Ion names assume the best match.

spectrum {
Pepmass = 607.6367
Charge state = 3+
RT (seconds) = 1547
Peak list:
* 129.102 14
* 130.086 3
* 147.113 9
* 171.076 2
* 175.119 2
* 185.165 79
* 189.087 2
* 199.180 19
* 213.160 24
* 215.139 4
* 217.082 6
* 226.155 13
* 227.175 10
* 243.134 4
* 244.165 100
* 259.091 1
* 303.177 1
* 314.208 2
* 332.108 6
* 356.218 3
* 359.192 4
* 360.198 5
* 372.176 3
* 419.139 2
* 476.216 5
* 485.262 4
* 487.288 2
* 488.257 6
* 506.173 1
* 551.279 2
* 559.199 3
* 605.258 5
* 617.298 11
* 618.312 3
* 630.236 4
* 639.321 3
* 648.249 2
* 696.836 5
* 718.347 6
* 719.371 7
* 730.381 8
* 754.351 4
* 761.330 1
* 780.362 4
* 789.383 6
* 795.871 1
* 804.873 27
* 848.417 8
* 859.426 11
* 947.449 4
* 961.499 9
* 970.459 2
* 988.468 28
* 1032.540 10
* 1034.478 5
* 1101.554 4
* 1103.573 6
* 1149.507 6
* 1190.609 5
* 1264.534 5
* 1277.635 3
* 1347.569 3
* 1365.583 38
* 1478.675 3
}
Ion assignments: y1-H2O+ 129.102; y1-NH3+ 130.086; y1+ 147.113; a2+ 185.165; int(TD-CO) 189.087; b2+ 213.160; int(IT) 215.139; int(TD) 217.082; y2-H2O+ 226.155; int(LE) 243.134; y2+ 244.165; b3+ 314.208; int(TDD) 332.108; y3+ 359.192; int(TDDS) 419.139; int(TMKD) 476.216; y4+ 487.288; y12++ 639.321; y13++ 696.836; y6+ 719.371; y14++ 754.351; b15-H2O++ 780.362; y15-H2O++ 795.871; y15++ 804.873; y7+ 848.417; y8+ 961.499; y9+ 1032.540; y10+ 1103.573; y11+ 1190.609; y12+ 1277.635
Match: VITDDSSAALETMKDPK - 0.99
Molecular formula: C76H129N19O30S
Theoretical neutral mass: 1819.8873 Da
Share of listed intensity explained: 63%
Bond coverage: 14 of 16
Species: Nezara viridula
Residues whose order the peaks leave open: V1-I2, T12-M13
Likely interfering peptide: LLEELEQGQR, 2+, precursor 607.82. Ions: y1+ 175.119; b2+ 227.175; y2+ 303.177; b3+ 356.218; y3+ 360.198; b4+ 485.262; y4+ 488.257; y5+ 617.298; y6+ 730.381; y7+ 859.426; y8+ 988.468; y9+ 1101.554

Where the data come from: Organism: Nezara viridula. enzyme=trypsin. The instrument in this experiment was Q Exactive Plus.